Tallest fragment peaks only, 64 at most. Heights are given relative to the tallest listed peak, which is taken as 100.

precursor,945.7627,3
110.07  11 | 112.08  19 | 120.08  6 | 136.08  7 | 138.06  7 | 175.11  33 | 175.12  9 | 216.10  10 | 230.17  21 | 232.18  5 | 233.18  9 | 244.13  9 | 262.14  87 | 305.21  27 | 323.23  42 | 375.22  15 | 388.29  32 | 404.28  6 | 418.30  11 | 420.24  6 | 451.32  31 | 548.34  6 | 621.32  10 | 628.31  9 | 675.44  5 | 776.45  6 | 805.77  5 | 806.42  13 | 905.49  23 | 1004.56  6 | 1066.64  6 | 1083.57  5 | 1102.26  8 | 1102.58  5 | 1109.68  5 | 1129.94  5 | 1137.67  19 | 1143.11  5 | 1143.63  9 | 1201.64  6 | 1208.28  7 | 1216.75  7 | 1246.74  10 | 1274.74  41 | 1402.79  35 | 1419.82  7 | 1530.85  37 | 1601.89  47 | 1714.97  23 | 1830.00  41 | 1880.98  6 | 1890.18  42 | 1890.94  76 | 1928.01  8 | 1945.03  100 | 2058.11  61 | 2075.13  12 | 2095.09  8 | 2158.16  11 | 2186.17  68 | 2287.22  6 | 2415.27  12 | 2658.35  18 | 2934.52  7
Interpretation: (+42.01)-M(+15.99)SGESYNIYNGVYSAAHALQAM(+15.99)DLR
Match confidence: probable, 90%
PTMs: acetylation on the N-terminus, oxidation on M1 and oxidation on M22
Calculated monoisotopic mass: 2834.2640 Da
Mass error: +0.8 ppm
Share of listed intensity explained: 13%
Bond coverage: 5 of 24
From protein: Vomeronasal type-2 receptor 26-like (LOC103058009, A0A9F5INI0)
Location: 1-25
Protein's organism: Python bivittatus
Neutral mass: 2834.266 Da
Identified fragments:
110.07  11 <immonium H> | 112.08  19 <none> | 120.08  6 <none> | 136.08  7 <immonium Y> | 138.06  7 <none> | 175.11  33 <y1> | 175.12  9 <none> | 216.10  10 <none> | 230.17  21 <none> | 232.18  5 <b4^2> | 233.18  9 <none> | 244.13  9 <none> | 262.14  87 <none> | 305.21  27 <none> | 323.23  42 <none> | 375.22  15 <y6^2> | 388.29  32 <none> | 404.28  6 <none> | 418.30  11 <none> | 420.24  6 <none> | 451.32  31 <none> | 548.34  6 <none> | 621.32  10 <y5> | 628.31  9 <none> | 675.44  5 <none> | 776.45  6 <none> | 805.77  5 <none> | 806.42  13 <none> | 905.49  23 <none> | 1004.56  6 <none> | 1066.64  6 <none> | 1083.57  5 <none> | 1102.26  8 <none> | 1102.58  5 <none> | 1109.68  5 <none> | 1129.94  5 <none> | 1137.67  19 <none> | 1143.11  5 <none> | 1143.63  9 <b21^2 or y20^2> | 1201.64  6 <none> | 1208.28  7 <b22-18^2> | 1216.75  7 <none> | 1246.74  10 <none> | 1274.74  41 <b23^2> | 1402.79  35 <none> | 1419.82  7 <none> | 1530.85  37 <none> | 1601.89  47 <none> | 1714.97  23 <y16-18> | 1830.00  41 <none> | 1880.98  6 <none> | 1890.18  42 <none> | 1890.94  76 <none> | 1928.01  8 <none> | 1945.03  100 <none> | 2058.11  61 <none> | 2075.13  12 <none> | 2095.09  8 <none> | 2158.16  11 <none> | 2186.17  68 <none> | 2287.22  6 <none> | 2415.27  12 <none> | 2658.35  18 <none> | 2934.52  7 <none>

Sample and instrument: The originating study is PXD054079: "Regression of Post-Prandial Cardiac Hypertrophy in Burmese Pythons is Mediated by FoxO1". The sample was taken from Python bivittatus. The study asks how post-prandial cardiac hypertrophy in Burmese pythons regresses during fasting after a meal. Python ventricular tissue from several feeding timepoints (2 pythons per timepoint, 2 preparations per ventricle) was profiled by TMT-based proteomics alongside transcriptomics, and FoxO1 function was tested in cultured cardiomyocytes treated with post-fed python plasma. Sample details: material: heart ventricle tissue; mixed: pooled feeding timepoints (TMT multiplex). Digestion of the proteins employed trypsin. MS/MS acquired on Q Exactive HF-X. Fragment tolerance: 0.5 m/z.